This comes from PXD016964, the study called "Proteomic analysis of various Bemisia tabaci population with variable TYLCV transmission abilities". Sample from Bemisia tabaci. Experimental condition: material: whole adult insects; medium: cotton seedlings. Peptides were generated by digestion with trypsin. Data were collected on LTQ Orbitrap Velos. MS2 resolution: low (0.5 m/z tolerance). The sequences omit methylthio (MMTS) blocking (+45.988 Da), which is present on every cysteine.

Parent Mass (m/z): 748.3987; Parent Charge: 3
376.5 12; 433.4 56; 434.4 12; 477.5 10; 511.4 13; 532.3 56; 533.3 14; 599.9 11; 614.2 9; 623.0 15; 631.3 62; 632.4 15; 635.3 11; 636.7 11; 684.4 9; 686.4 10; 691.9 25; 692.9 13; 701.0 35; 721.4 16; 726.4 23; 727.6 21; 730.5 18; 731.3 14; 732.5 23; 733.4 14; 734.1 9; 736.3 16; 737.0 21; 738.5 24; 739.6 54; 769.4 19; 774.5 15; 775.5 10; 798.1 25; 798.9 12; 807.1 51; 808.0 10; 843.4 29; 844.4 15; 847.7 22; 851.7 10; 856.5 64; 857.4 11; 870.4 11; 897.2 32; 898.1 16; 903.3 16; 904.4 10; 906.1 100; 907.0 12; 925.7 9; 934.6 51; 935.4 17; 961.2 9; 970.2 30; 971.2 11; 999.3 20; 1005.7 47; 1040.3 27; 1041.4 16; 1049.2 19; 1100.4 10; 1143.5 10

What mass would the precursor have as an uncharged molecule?
2242.174 Da; that is (m/z − 1.00728) times 3.

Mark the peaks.
m/z 433.4: y5
m/z 532.3: y6
m/z 631.3: y7
m/z 843.4: y9
m/z 623.0: y13^2
m/z 769.4: b7
m/z 870.4: b8
m/z 636.7: b12^2
m/z 701.0: b13^2
m/z 807.1: b15^2
m/z 856.5: b16^2
m/z 906.1: b17^2
m/z 934.6: b18^2
m/z 970.2: b19^2
m/z 1005.7: b20^2
m/z 726.4: y8-H2O
m/z 691.9: b13-H2O^2
m/z 897.2: b17-H2O^2
m/z 1049.2: b21^2 or y21-H2O^2
m/z 434.4: y5 M+1
m/z 533.3: y6 M+1
m/z 632.4: y7 M+1

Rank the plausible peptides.
#1 KLQDANVTETGDQVIVVGAASK [0.99]

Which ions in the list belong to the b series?
b7, b8, b12, b13, b15, b16, b17, b18, b19 and b20.